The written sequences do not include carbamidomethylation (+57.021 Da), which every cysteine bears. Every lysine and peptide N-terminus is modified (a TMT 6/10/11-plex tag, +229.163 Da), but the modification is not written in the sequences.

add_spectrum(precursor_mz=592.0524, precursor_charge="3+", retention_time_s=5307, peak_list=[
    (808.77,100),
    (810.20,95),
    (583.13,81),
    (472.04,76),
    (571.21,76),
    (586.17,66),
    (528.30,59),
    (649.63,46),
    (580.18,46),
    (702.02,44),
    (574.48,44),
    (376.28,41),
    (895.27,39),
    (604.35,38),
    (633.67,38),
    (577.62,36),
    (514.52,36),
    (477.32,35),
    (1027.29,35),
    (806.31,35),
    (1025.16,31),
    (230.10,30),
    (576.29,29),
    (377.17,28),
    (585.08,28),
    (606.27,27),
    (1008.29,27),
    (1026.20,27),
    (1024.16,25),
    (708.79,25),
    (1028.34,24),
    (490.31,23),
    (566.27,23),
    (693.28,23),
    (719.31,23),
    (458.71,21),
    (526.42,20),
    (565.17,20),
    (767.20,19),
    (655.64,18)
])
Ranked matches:
1. QKLNLLETK	99%
Error: +1.2 ppm
Share of listed intensity explained: 29%
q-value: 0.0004
Neutral mass: 1773.135 Da
Residues the ladder does not order: K2-N4
Peak labels: 376.28 = y1, 472.04 = b4^2, 477.32 = y2, 528.30 = b5^2, 576.29 = b6-H2O^2 or b6-NH3^2, 585.08 = b6^2, 586.17 = parent-H2O^3, 606.27 = y3, 649.63 = b7^2, 708.79 = y8^2, 719.31 = y4

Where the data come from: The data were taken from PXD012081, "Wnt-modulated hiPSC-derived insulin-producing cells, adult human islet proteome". The sample under study is from Homo sapiens. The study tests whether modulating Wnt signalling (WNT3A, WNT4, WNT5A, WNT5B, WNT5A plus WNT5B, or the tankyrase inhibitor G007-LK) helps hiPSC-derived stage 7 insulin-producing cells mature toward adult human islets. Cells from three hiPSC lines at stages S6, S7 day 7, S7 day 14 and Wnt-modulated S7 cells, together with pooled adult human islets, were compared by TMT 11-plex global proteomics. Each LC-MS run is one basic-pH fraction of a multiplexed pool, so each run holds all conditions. Sample conditions: run type: fraction series; material: hiPSC-derived pancreatic endocrine cells and adult pancreatic islets (mixed in TMT pool); extract: basic pH reversed-phase peptide fraction. Digested with trypsin. Which instrument and fragmentation? Orbitrap Fusion and CID. Fragment tolerance: 0.5 m/z.